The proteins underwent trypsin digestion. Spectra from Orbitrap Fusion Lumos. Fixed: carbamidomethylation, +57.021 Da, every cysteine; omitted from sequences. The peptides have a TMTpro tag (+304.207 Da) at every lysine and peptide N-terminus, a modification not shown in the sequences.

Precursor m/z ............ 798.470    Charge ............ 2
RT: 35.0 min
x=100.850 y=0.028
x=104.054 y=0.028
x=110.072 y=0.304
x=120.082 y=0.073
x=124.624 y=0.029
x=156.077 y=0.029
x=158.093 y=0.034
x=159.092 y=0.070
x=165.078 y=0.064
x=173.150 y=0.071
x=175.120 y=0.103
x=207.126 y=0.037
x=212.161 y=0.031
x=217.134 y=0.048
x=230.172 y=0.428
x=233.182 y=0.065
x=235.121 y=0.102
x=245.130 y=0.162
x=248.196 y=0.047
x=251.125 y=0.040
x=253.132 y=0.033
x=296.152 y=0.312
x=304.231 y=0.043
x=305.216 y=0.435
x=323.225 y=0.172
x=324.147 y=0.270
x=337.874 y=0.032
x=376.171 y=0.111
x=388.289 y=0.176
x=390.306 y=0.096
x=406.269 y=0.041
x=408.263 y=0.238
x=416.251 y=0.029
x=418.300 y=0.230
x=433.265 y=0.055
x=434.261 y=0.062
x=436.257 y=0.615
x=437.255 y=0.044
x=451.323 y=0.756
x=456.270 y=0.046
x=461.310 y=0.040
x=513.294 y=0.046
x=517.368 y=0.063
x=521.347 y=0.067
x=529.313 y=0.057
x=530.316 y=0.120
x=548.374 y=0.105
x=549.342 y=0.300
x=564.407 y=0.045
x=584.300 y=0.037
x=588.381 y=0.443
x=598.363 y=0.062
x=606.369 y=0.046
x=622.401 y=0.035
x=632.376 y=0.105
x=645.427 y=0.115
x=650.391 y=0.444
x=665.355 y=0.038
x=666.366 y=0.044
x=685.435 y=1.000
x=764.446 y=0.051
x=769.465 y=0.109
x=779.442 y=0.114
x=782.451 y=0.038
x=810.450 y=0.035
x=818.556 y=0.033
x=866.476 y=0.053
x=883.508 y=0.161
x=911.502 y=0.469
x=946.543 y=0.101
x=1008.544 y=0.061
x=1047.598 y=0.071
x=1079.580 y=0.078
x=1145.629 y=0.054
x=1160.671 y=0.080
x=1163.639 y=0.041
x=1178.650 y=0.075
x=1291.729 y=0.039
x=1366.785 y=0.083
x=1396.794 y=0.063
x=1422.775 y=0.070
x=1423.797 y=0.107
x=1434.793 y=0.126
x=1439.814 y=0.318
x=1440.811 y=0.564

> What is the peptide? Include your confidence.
{"MLTFNPHK": "99%"}

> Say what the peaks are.
451.323 [y1]; 588.381 [y2]; 685.435 [y3]; 946.543 [y5]; 1047.598 [y6]; 1160.671 [y7]; 436.257 [b1]; 549.342 [b2]; 650.391 [b3]; 911.502 [b5]; 1008.544 [b6]; 1145.629 [b7]; 782.451 [y4-NH3]; 632.376 [b3-H2O]; 779.442 [b4-H2O]; 408.263 [a1]; 521.347 [a2]; 622.401 [a3]; 883.508 [a5]; 207.126 [PH-CO internal]; 235.121 [PH internal]; 104.054 [immonium M]; 110.072 [immonium H]; 120.082 [immonium F]; 305.216 [cleaved tag]